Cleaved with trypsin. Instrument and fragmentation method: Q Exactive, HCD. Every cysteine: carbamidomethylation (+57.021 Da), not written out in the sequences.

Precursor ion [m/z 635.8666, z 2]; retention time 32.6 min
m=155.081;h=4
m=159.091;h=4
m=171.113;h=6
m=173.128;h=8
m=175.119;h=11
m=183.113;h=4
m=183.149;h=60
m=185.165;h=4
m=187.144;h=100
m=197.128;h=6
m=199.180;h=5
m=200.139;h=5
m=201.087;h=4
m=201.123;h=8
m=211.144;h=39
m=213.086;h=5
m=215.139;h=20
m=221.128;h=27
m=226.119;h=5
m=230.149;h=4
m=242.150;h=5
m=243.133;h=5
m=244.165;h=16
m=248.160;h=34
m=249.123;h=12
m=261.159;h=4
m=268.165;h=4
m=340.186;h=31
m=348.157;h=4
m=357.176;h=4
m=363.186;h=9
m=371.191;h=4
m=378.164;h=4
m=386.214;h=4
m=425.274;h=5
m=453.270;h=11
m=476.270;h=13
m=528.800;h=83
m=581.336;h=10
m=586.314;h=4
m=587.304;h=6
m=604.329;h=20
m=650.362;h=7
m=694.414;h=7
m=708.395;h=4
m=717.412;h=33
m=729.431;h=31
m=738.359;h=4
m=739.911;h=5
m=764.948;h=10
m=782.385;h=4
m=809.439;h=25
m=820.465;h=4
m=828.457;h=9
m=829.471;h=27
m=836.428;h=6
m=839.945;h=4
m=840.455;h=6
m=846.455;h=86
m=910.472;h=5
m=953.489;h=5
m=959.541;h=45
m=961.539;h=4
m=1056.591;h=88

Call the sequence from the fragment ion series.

Charge 2+ and m/z 635.8666 put the neutral mass of the precursor at 1269.719 Da.

y ladder, read from the C-terminal end, beginning with water plus a proton (19.018):
y2 248.160: +229.142 = a gap that fits K + T (order open)
y3 363.186: +115.026 = D
y4 476.270: +113.084 = L/I
y5 604.329: +128.059 = Q
y6 717.412: +113.083 = L/I
y7 846.455: +129.043 = E
y8 959.541: +113.086 = L/I
y9 1056.591: +97.050 = P
From the last y ion to the intact peptide (MH+): 214.13 = a gap that fits L/I + T (order open)

Reading from the N-terminal end, the b series starts at a proton (1.007):
b2 215.139: +214.132 = a gap that fits L/I + T (order open)
b4 425.274: +210.135 = a gap that fits L/I + P (order open)

That gives [214.132]PLELQLD[229.142]; these steps do not settle the rest. Mass does not tell L from I, so L stands for either.

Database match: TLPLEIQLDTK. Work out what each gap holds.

TL accounts for the 214.132 gap (calc. 214.132).
TK accounts for the 229.142 gap (calc. 229.143).
The peptide's calculated mass is 1269.718 Da.

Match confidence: confident, 99%
Annotation: 248.160 y(2); 363.186 y(3); 476.270 y(4); 604.329 y(5); 717.412 y(6); 846.455 y(7); 959.541 y(8); 1056.591 y(9); 528.800 y(9)++; 215.139 b(2); 425.274 b(4); 230.149 y(2)-H2O; 586.314 y(5)-H2O; 587.304 y(5)-NH3; 197.128 b(2)-H2O; 187.144 a(2); 183.149 int LP-CO; 211.144 int LP; 242.150 int IQ; 243.133 int LE; 340.186 int PLE; 357.176 int QLD; 371.191 int EIQ; 453.270 int LPLE; 694.414 int PLEIQL